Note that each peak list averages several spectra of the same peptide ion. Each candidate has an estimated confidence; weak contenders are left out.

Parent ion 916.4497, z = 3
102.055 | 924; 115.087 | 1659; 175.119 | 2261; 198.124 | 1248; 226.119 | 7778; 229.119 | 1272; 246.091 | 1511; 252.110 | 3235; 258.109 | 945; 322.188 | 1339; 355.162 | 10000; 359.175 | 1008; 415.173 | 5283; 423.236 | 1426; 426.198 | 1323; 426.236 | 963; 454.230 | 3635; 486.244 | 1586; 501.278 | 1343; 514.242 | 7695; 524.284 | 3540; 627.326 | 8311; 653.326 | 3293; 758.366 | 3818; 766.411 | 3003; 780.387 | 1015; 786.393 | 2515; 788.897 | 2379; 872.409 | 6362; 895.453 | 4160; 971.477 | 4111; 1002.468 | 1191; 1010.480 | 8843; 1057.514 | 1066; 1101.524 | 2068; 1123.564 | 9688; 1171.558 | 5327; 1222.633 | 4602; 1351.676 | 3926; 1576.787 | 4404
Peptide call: [Carbamyl]-AHYVLMNVEAPQEVIDELETTFR
Confidence: high, 99%
Competing matches: none
Mods: carbamylation on the N-terminus
Backbone bonds with an ion: 19 of 22
Protein match: Small ribosomal subunit protein bS6 (rpsF, P02358)
Taxon: Escherichia coli
Ions assigned: 355.162 is internal PQE | 1123.564 is y9 | 1010.480 is y8 | 627.326 is b5 | 226.119 is internal PQ | 514.242 is b4 | 872.409 is b7 | 1171.558 is b10 | 415.173 is b3 | 1222.633 is y10 | 1576.787 is y13 | 895.453 is y7 | 971.477 is b8 | 1351.676 is y11 | 758.366 is b6 | 454.230 is internal PQEV | 524.284 is y4 | 653.326 is y5 | 252.110 is b2 | 766.411 is y6 | 788.897 is y13^2+ | 175.119 is y1 | 486.244 is b8^2+ | 246.091 is internal MN | 423.236 is y3 | 322.188 is y2 | 426.198 is internal EAPQ | 229.119 is internal VE | 198.124 is internal PQ-CO | 780.387 is y13-NH3^2+ | 359.175 is internal LMN | 258.109 is internal QE | 102.055 is imm. E

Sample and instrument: Sample: Escherichia coli. Precursors were fragmented using HCD.